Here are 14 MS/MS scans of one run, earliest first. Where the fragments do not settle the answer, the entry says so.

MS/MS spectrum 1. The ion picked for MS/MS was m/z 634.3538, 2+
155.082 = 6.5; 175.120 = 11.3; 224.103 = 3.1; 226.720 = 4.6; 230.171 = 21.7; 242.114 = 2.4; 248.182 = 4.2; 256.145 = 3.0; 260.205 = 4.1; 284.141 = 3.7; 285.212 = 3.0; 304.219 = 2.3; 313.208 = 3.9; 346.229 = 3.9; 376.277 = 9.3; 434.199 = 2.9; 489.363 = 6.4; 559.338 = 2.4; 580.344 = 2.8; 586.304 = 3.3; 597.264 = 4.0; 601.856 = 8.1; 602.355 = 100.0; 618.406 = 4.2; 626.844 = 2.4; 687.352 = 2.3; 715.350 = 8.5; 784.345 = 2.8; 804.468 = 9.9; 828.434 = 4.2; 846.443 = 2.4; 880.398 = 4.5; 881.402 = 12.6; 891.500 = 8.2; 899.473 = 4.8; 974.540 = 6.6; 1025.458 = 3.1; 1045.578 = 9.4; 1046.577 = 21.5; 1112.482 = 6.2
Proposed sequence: (+229.16)-M(+15.99)SGEELK(+229.16)
Probability: 90%
Modifications: a TMT 6/10/11-plex tag on the N-terminus, oxidation on M1 and a TMT 6/10/11-plex tag on K7
Bond coverage: 5 of 6
Precursor neutral mass: 1266.693 Da
Stretches of unproven order: G3-E4
Peak assignments: 230.171 intact tag | 376.277 y_1 | 489.363 y_2 | 586.304 b_4-CH4SO | 602.355 precursor-CH4SO(2+) | 618.406 y_3 | 715.350 b_5-CH4SO | 804.468 y_5 | 828.434 b_6-CH4SO | 891.500 y_6

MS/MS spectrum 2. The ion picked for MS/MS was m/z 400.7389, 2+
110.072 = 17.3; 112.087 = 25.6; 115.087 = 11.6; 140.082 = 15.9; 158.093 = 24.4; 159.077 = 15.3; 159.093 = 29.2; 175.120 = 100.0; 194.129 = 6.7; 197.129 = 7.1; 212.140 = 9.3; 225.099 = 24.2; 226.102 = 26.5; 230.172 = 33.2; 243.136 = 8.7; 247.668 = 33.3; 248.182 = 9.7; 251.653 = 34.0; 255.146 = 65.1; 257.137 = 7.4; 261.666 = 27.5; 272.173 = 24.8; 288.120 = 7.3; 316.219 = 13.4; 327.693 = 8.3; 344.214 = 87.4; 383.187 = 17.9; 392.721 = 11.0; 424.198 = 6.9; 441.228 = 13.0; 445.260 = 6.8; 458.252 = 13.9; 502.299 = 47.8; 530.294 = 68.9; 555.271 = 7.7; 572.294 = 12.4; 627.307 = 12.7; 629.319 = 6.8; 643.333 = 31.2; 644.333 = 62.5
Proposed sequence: (+229.16)-GGGGAPR
Probability: 85%
Modifications: a TMT 6/10/11-plex tag on the N-terminus
Bond coverage: 4 of 6
Precursor neutral mass: 799.463 Da
Stretches of unproven order: G1-G2
Peak assignments: 112.087 R-NH3 immonium | 158.093 y_1-NH3 | 175.120 y_1 | 230.172 intact tag | 255.146 y_2-NH3 | 272.173 y_2 | 316.219 a_2 | 344.214 b_2 | 458.252 b_4

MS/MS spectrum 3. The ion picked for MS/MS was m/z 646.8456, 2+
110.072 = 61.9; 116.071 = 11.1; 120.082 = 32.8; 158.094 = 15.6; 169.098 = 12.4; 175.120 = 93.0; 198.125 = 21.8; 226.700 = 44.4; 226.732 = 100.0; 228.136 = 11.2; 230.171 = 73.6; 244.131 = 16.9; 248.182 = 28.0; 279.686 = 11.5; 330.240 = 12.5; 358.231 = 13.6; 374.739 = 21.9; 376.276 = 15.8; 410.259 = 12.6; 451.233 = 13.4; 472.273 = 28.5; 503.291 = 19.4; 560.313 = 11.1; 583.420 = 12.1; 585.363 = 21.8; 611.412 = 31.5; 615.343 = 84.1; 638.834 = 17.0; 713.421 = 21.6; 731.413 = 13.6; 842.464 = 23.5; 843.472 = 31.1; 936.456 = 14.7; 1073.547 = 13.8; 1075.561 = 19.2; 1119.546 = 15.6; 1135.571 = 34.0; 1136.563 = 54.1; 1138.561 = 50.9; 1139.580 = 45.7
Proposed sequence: (+229.16)-QNIQEFER
Probability: 90%
Modifications: a TMT 6/10/11-plex tag on the N-terminus
Bond coverage: 6 of 7
Precursor neutral mass: 1291.677 Da
Stretches of unproven order: F6-E7
Peak assignments: 120.082 F immonium | 158.094 y_1-NH3 | 175.120 y_1 | 230.171 intact tag | 330.240 a_1 | 358.231 b_1 | 451.233 y_3 | 472.273 b_2 | 585.363 b_3 | 713.421 b_4 | 842.464 b_5

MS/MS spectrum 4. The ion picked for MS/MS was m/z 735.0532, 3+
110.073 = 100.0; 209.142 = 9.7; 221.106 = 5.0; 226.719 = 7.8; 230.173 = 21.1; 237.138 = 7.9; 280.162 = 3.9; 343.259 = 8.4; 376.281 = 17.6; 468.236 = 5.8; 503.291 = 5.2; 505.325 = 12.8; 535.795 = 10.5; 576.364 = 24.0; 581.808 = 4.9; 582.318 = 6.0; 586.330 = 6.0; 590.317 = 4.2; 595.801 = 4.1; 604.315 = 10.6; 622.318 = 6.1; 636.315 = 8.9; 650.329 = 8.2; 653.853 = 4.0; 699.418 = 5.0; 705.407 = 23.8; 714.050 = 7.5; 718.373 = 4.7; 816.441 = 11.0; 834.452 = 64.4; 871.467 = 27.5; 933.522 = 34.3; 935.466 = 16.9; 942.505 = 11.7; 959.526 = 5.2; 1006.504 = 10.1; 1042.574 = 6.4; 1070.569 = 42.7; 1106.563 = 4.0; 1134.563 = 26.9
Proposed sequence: unassigned
Precursor neutral mass: 2202.138 Da
Part of the spectrum fits: (+229.16)-IC(+57.02)M(+15.99)LGDAQHVEEAEK(+229.16)/3 at m/z 735.39, with 376.281 y_1 | 503.291 b_2 | 505.325 y_2 | 576.364 y_3 | 650.329 b_3 | 705.407 y_4 | 834.452 y_5 | 933.522 y_6 | 935.466 b_6 | 1070.569 y_7 | 1134.563 b_8

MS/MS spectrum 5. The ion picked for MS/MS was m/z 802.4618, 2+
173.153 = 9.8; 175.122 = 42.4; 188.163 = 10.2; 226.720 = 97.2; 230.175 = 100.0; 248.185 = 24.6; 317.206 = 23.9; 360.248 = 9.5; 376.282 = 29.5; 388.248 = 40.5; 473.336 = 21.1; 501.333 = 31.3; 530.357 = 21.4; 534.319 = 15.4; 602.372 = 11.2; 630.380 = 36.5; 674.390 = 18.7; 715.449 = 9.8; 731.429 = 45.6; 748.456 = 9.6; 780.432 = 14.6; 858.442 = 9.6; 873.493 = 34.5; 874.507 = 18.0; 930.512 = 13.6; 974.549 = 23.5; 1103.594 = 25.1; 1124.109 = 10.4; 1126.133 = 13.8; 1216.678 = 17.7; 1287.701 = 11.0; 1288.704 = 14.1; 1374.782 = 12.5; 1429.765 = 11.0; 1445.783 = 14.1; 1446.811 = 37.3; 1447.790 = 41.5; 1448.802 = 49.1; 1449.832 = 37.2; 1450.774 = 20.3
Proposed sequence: (+229.16)-SALETPTSSVNLR
Probability: 95%
Modifications: a TMT 6/10/11-plex tag on the N-terminus
Bond coverage: 7 of 12
Precursor neutral mass: 1602.909 Da
Stretches of unproven order: P6-S9, V10-L12
Peak assignments: 175.122 y_1 | 230.175 intact tag | 317.206 b_1 | 360.248 a_2 | 388.248 b_2 | 473.336 a_3 | 501.333 b_3 | 630.380 b_4 | 731.429 b_5 | 873.493 y_8 | 874.507 y_8+i | 974.549 y_9 | 1103.594 b_9 | 1216.678 y_11 | 1287.701 y_12 | 1288.704 y_12+i

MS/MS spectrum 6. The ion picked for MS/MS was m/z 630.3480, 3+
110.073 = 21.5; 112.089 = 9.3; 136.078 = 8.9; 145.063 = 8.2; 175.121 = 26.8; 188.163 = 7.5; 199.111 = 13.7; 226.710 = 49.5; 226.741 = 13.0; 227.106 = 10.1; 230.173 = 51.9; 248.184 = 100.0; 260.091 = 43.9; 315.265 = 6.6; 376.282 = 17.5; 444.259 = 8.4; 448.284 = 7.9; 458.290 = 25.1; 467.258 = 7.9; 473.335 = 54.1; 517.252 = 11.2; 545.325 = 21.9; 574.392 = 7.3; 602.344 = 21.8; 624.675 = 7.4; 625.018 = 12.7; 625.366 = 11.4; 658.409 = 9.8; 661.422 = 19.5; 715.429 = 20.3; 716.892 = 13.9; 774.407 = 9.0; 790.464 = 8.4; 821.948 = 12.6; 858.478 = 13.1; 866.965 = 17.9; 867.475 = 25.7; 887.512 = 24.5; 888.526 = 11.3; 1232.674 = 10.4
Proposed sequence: no confident match
Precursor neutral mass: 1888.022 Da

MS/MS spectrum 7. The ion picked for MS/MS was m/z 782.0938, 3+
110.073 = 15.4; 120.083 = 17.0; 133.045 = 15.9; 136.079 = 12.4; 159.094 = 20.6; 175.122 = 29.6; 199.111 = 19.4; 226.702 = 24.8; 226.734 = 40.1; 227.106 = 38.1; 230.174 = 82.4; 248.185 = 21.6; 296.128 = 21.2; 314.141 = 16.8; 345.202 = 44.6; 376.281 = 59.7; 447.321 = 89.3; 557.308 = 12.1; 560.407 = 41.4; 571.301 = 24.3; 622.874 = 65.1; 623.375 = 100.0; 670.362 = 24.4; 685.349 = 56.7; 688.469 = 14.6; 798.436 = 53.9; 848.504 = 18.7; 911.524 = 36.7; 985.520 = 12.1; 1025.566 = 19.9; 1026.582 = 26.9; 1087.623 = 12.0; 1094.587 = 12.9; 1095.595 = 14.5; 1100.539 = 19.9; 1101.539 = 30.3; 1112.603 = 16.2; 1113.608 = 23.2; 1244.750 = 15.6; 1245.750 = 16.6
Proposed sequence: (+229.16)-DPEVWEDPEIFK(+229.16)PER
Probability: 90%
Modifications: a TMT 6/10/11-plex tag on the N-terminus and a TMT 6/10/11-plex tag on K12
Bond coverage: 6 of 14
Precursor neutral mass: 2343.260 Da
Stretches of unproven order: P2-E3, W5-E6, P8-E14
Peak assignments: 120.083 F immonium | 159.094 W immonium | 175.122 y_1 | 230.174 intact tag | 345.202 b_1 | 571.301 b_3 | 622.874 y_8(2+) | 670.362 b_4 | 985.520 b_6 | 1100.539 b_7 | 1244.750 y_8 | 1245.750 y_8+i

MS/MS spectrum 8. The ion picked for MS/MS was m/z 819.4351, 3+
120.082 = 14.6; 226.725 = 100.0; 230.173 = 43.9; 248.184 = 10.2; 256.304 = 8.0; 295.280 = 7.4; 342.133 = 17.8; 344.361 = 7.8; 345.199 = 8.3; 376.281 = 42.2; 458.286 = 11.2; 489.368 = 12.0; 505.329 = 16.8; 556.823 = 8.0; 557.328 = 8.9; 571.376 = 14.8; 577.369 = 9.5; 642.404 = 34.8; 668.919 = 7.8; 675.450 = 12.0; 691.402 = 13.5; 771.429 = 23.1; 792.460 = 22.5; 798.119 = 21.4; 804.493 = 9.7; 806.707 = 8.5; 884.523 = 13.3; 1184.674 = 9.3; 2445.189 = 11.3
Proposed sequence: (+229.16)-DILAPFM(+15.99)NQTEM(+15.99)EWLK(+229.16)
Probability: 98%
Modifications: a TMT 6/10/11-plex tag on the N-terminus, oxidation on M7, oxidation on M12 and a TMT 6/10/11-plex tag on K16
Bond coverage: 8 of 15
Protein's organism: Arabidopsis thaliana
Precursor neutral mass: 2455.283 Da
Stretches of unproven order: P5-M12
Peak assignments: 120.082 F immonium | 230.173 intact tag | 345.199 b_1 | 376.281 y_1 | 458.286 b_2 | 489.368 y_2 | 571.376 b_3 | 642.404 b_4 | 675.450 y_3 | 804.493 y_4

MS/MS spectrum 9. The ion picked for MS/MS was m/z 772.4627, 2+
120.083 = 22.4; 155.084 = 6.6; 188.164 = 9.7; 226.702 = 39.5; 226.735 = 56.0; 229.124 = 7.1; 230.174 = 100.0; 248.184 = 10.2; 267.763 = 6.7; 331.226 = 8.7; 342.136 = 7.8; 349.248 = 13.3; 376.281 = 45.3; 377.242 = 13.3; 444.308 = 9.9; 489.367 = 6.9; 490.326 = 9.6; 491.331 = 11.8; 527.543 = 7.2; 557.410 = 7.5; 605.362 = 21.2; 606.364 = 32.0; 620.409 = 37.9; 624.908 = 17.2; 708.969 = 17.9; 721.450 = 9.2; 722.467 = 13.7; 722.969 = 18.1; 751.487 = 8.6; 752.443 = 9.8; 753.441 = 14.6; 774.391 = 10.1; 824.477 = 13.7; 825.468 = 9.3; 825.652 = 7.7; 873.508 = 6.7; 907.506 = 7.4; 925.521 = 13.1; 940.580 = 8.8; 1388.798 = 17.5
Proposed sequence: none found
Precursor neutral mass: 1542.911 Da

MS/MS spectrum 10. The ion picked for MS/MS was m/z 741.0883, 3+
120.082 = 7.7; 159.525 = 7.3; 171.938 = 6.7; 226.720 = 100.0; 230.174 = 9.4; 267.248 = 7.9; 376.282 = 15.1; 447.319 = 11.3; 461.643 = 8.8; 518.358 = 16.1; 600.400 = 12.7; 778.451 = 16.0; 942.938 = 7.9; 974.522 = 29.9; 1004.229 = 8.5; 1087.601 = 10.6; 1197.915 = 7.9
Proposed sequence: (+229.16)-SIAVDGSDILTAAMEAAK(+229.16)
Probability: 90%
Modifications: a TMT 6/10/11-plex tag on the N-terminus and a TMT 6/10/11-plex tag on K18
Bond coverage: 7 of 17
Protein's organism: Arabidopsis thaliana
Precursor neutral mass: 2220.243 Da
Stretches of unproven order: S1-V4, D5-D8, L10-A13, M14-E15
Peak assignments: 230.174 intact tag | 376.282 y_1 | 447.319 y_2 | 518.358 y_3 | 600.400 b_4 | 778.451 y_5 | 974.522 b_8 | 1087.601 b_9

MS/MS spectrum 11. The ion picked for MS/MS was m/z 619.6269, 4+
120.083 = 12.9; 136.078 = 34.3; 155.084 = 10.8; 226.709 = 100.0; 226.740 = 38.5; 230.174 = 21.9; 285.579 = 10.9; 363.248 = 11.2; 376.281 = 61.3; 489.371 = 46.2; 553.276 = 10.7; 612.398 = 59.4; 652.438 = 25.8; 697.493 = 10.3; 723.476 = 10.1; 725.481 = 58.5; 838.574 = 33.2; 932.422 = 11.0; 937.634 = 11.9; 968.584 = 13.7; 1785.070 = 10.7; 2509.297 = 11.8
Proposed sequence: (+229.16)-TPIAIIVPGLTSDSSAAYIK(+229.16)
Probability: 90%
Modifications: a TMT 6/10/11-plex tag on the N-terminus and a TMT 6/10/11-plex tag on K20
Bond coverage: 9 of 19
Precursor neutral mass: 2474.478 Da
Stretches of unproven order: T1-A4, P8-D13, S14-A16
Peak assignments: 136.078 Y immonium | 155.084 PG internal | 230.174 intact tag | 376.281 y_1 | 489.371 y_2 | 612.398 b_4 | 652.438 y_3 | 697.493 a_5 | 723.476 y_4 | 725.481 b_5 | 838.574 b_6 | 937.634 b_7 | 968.584 y_7

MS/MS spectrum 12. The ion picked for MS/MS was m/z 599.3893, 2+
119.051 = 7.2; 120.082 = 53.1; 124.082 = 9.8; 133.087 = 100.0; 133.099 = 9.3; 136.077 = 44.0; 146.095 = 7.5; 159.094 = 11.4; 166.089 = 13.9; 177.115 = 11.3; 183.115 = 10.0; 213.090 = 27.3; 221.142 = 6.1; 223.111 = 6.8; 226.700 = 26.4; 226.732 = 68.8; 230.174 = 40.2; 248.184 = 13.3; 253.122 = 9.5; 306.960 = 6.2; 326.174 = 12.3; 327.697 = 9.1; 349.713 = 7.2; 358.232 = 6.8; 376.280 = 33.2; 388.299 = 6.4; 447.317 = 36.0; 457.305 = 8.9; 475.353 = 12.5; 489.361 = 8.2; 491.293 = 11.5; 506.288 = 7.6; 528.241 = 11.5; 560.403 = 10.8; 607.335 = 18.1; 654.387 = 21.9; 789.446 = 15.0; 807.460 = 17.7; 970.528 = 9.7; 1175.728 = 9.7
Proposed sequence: not identified
Precursor neutral mass: 1196.764 Da

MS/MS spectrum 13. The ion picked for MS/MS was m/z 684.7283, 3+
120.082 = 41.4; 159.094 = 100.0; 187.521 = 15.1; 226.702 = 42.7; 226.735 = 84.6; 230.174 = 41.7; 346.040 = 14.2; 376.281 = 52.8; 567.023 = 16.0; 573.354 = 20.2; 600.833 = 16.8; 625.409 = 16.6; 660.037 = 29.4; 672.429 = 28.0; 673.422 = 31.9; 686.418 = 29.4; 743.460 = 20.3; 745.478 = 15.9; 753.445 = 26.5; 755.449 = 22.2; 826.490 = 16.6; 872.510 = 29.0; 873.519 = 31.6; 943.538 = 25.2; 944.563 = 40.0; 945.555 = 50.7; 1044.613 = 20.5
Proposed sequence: unknown
Precursor neutral mass: 2051.163 Da

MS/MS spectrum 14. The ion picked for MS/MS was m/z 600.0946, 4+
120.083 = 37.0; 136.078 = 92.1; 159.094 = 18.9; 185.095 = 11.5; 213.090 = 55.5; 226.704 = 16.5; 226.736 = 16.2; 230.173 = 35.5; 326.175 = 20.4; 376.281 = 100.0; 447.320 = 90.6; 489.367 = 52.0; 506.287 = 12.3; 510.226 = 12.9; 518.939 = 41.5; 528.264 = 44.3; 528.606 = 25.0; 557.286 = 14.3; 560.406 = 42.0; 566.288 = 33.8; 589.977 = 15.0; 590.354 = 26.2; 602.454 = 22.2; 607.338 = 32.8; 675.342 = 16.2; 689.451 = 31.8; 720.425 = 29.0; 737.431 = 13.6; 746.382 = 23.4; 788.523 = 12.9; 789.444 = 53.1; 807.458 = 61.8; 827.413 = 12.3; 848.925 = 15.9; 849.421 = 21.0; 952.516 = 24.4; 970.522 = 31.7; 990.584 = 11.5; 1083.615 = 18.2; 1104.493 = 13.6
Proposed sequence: none found
Precursor neutral mass: 2396.349 Da

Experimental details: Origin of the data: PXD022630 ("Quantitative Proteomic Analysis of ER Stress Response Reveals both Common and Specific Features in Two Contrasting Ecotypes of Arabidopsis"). Derived from Arabidopsis thaliana. Experimental condition: material: whole seedlings. The protease here was trypsin. Instrument used: Q Exactive. Fragmentation used: HCD.